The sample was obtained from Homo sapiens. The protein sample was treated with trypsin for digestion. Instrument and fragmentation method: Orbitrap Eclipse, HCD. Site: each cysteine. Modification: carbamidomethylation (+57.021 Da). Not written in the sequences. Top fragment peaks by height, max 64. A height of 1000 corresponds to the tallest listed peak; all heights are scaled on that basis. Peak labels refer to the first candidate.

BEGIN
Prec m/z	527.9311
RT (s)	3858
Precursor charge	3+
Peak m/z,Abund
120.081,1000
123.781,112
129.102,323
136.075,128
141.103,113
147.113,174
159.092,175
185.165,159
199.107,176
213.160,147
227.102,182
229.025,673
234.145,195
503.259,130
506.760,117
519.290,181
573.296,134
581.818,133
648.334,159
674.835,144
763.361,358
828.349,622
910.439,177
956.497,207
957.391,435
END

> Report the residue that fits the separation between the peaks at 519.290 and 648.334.
A gap of 129.044 fits glutamate (E), residue mass 129.043.

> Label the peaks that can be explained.
m/z 120.081: imm F
m/z 763.361: y6
m/z 129.102: y1-H2O
m/z 234.145: y2
m/z 519.290: y4
m/z 910.439: y7
m/z 159.092: imm W
m/z 147.113: y1
m/z 648.334: y5
m/z 674.835: b11²⁺
m/z 573.296: b5

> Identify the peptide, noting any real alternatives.
VKSEEVFDEWVSK (99%)

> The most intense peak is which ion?
mz=120.081; ion=imm F; description=the immonium ion of phenylalanine

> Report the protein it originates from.
Oxysterol-binding protein-related protein 3 (OSBPL3, Q9H4L5), residues 128 to 140.

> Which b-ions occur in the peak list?
b5 and b11.